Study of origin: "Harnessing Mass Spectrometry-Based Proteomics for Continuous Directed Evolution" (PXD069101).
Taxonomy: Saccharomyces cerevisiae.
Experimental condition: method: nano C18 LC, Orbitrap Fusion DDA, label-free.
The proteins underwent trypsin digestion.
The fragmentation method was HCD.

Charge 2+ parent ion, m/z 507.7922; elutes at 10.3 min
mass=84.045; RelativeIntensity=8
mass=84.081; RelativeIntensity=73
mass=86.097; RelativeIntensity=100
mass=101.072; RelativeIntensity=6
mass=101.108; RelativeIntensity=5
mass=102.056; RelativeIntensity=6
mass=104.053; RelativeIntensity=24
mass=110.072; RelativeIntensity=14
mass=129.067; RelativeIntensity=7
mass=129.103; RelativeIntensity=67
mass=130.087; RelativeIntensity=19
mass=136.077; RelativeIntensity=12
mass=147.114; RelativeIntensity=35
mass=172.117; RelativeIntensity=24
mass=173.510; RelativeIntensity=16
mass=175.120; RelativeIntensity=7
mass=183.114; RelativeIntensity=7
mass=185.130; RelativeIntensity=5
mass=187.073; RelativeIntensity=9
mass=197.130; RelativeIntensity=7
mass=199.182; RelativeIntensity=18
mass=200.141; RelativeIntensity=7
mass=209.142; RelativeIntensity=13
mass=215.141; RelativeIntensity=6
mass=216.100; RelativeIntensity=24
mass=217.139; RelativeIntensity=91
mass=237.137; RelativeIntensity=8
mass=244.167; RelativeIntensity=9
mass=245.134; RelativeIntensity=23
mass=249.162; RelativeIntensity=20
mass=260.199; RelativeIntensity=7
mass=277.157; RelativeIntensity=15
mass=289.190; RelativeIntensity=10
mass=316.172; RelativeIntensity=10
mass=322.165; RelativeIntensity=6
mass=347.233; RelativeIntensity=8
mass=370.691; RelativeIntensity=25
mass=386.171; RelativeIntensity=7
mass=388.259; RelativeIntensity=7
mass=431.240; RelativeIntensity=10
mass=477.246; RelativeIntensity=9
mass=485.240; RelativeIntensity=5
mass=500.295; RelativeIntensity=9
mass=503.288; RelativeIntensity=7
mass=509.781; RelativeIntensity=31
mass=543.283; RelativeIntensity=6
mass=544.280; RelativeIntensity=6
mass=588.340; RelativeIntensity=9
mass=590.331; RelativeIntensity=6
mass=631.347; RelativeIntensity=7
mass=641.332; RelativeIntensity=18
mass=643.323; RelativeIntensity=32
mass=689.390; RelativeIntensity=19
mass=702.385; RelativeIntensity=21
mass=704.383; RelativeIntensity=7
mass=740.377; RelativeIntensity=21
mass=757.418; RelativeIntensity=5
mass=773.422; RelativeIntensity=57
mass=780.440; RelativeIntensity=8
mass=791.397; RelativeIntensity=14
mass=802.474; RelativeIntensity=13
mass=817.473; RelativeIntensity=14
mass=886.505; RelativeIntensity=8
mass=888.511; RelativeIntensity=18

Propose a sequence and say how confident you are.
QNLRDQIK
Estimated confidence: very high, 98%

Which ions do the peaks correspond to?
147.114 = y_1, 260.199 = y_2, 388.259 = y_3, 503.288 = y_4, 129.103 = y_1-H2O, 130.087 = y_1-NH3, 101.072 = a_1, 84.045 = immonium Q-NH3, 84.081 = immonium K-NH3, 86.097 = immonium L/I, 101.108 = immonium K

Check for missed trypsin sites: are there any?
1 in total, after R4.

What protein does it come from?
DNA repair and recombination protein RAD26 (RAD26, P40352), residues 86 to 93.